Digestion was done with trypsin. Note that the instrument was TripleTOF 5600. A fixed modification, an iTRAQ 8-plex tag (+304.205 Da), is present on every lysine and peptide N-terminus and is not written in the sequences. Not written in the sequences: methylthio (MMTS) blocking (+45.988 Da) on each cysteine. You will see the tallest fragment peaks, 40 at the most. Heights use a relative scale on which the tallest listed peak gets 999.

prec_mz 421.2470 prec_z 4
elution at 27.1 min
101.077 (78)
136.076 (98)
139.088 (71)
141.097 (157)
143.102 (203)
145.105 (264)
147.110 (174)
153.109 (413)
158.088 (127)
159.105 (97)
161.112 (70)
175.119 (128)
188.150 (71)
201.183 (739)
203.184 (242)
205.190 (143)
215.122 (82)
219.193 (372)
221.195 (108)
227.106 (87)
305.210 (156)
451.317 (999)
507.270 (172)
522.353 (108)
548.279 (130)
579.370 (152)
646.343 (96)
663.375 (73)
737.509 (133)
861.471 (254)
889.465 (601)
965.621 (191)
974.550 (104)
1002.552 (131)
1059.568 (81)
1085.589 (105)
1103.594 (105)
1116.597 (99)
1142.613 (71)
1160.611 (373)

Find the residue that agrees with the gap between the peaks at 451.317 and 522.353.
The two peaks differ by 71.036; this matches alanine (A), residue mass 71.037.

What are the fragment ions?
{"tag ion": 305.210, "y1": 451.317, "b2": 507.270, "y2": 522.353, "y3": 579.370, "b3-NH3": 646.343, "b3": 663.375, "a5": 861.471, "b5": 889.465, "a6": 974.550, "b6": 1002.552, "b7-H2O": 1085.589, "b7": 1103.594, "b8-H2O": 1142.613, "b8": 1160.611}

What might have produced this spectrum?
SDRPELTGAK
Posterior probability: 0.99
Other contenders: none close

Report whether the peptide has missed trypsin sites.
No.

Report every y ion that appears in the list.
y1, y2 and y3.

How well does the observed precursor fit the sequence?
A theoretical m/z of 421.2478 puts the error at -1.8 ppm.

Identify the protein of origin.
Electron transfer flavoprotein subunit alpha, mitochondrial (ETFA, P13804), residues 207 to 216.